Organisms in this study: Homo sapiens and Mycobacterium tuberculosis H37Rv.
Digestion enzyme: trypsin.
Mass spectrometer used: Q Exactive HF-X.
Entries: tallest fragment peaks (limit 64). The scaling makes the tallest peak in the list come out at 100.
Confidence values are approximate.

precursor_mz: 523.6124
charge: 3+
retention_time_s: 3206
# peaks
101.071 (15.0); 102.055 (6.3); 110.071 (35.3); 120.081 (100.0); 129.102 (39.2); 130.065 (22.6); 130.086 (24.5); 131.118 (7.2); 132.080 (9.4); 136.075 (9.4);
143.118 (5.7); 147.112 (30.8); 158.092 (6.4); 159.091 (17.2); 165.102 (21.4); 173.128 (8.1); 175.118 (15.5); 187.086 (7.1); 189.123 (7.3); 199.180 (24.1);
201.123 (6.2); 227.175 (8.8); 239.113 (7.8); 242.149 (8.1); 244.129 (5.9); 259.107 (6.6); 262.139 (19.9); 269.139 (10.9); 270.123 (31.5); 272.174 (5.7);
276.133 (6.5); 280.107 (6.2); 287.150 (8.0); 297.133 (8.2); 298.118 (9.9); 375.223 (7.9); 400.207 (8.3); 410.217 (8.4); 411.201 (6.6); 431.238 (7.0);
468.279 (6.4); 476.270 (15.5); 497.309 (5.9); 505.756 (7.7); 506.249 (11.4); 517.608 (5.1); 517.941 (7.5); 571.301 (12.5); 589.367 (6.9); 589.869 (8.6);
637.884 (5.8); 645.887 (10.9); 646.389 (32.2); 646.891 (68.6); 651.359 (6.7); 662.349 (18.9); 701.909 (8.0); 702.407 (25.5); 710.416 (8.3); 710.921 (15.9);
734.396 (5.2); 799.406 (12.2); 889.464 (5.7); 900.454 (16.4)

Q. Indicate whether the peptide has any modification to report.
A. No reportable modification.

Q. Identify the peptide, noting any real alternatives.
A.
- QWLLQTHWTLDK, probability 0.99

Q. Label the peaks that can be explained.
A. a1 101.071, immonium H 110.071, y1-H2O 129.102, y1-NH3 130.086, y1 147.112, immonium W 159.091, y2-H2O 244.129, y2 262.139, a2 287.150, b2-H2O 297.133, b2-NH3 298.118, y3 375.223, y6^2 400.207, b3-H2O 410.217, b3-NH3 411.201, y4 476.270, y8-H2O^2 505.756, y8-NH3^2 506.249, precursor-H2O^3 517.608, precursor-H2O^3 M+1 517.941, y9^2 571.301, b5-H2O 651.359, y5 662.349, y6 799.406, b7-H2O 889.464, y7 900.454

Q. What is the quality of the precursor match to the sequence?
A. m/z calculated: 523.6122. Resulting error: +0.4 ppm.

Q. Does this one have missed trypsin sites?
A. None.